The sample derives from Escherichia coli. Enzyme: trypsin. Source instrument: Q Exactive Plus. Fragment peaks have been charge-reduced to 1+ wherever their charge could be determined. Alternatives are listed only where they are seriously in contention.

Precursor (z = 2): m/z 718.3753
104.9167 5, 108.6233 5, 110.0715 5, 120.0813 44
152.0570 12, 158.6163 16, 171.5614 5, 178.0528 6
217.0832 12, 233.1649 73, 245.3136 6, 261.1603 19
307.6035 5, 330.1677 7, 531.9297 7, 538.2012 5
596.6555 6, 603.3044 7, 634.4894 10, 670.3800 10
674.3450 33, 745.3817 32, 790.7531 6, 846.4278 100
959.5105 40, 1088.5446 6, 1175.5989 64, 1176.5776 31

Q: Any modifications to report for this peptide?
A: No modifications to list.

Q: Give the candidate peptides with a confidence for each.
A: FLSELTAAEGLER 0.99

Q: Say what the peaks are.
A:
* 603.3044 = y5+
* 674.3450 = y6+
* 745.3817 = y7+
* 846.4278 = y8+
* 959.5105 = y9+
* 1088.5446 = y10+
* 1175.5989 = y11+
* 261.1603 = b2+
* 233.1649 = a2+
* 217.0832 = int. SE
* 330.1677 = int. LSE
* 120.0813 = F immonium

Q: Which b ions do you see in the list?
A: b2.

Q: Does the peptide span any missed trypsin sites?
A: No missed sites.

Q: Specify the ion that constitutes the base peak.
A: m/z 846.4278 is identified as y8+, representing the last 8 residues (TAAEGLER), charge 1+.

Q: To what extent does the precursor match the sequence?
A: The expected m/z is 718.3750, making the error +0.4 ppm.